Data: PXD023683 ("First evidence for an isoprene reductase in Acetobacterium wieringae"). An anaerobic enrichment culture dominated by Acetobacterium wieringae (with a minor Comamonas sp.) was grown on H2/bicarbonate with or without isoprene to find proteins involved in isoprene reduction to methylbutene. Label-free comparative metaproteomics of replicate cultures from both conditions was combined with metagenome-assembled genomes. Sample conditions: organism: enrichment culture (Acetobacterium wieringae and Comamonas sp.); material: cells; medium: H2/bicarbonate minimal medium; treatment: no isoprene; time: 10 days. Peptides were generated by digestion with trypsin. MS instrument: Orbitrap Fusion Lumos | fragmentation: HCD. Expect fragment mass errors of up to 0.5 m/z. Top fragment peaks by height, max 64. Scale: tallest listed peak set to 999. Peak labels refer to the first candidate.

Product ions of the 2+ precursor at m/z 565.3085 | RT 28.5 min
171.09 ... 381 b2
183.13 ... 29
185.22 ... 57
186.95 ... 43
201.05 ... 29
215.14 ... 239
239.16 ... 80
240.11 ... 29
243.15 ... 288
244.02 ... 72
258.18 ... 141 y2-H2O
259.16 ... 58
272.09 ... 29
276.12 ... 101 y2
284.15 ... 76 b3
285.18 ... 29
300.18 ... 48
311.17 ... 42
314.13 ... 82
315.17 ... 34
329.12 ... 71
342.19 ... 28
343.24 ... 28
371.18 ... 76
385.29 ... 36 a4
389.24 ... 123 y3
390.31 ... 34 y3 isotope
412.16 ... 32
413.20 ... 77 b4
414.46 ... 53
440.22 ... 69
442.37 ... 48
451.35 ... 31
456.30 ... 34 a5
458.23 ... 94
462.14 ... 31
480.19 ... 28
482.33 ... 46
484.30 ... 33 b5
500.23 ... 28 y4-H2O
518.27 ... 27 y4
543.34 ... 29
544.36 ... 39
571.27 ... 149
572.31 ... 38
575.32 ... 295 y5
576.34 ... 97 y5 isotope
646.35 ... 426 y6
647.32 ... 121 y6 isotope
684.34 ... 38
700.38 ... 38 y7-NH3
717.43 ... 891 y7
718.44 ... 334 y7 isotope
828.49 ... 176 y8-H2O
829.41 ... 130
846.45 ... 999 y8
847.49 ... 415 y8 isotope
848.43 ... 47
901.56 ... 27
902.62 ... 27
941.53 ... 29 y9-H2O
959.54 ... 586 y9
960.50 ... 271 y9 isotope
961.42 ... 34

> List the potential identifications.
AVIEAAGEIEK
Est. probability: 99%

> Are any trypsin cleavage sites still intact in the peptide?
No site was missed.

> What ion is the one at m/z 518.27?
The identity of the m/z 518.27 peak is y4: the last 4 residues (EIEK), charge 1+.

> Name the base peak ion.
It is y8 at m/z 846.45: the last 8 residues (EAAGEIEK), charge 1+.